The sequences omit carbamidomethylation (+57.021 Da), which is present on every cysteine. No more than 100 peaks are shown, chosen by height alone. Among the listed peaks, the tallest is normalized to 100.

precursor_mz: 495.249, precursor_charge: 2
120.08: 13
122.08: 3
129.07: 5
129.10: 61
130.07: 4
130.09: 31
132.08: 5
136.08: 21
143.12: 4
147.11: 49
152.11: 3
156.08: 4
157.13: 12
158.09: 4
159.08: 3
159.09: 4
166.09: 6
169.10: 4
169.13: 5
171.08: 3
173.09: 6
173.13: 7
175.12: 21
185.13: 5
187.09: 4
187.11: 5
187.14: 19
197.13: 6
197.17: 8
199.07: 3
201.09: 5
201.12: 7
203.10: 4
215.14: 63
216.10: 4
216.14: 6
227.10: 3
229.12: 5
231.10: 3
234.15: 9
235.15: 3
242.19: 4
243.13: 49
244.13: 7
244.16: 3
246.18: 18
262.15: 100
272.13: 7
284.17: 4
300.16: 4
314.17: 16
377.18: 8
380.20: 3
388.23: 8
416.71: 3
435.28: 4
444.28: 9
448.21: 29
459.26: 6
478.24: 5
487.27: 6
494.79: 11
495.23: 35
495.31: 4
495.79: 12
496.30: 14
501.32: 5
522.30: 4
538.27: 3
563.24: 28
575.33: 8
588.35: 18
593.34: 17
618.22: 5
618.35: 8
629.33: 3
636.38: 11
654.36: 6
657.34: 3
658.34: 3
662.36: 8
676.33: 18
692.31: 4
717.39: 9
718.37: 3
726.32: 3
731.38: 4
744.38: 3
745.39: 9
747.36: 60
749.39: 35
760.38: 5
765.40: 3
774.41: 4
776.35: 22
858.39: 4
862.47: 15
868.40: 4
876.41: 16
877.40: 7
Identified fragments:
ion	m/z
y2	262.15
a2	215.14
y7	747.36
b2	243.13
y4	448.21
y5	563.24
y1	175.12
y6	676.33
b3	314.17
y8	876.41
y3	377.18
y1-17	158.09
ALD internal	300.16
y4-17^2+	216.10
Best candidate: LEALDAN[+0.9840]SR (confidence 99%)
PTMs: deamidation on N7 | Chemical formula: C40H68N12O17 | Backbone bonds with an ion: 8 of 8 | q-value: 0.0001 | Protein match: Clathrin light chain A (CLTA, P09496) | Protein positions: 121-129 | Observed mass: 988.483 Da | Residues the ladder does not order: none

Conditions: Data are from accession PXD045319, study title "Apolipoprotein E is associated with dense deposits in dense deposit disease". Species sampled: Homo sapiens. The study compares the glomerular proteome of two forms of C3 glomerulopathy, dense deposit disease and C3 glomerulonephritis, to explain why deposits appear dense only in dense deposit disease. Glomeruli were laser-microdissected from kidney biopsies of patient cases and controls and analysed by label-free LC-MS/MS. Recorded for this sample: material: laser-microdissected glomeruli (FFPE kidney biopsy). Digestion: trypsin.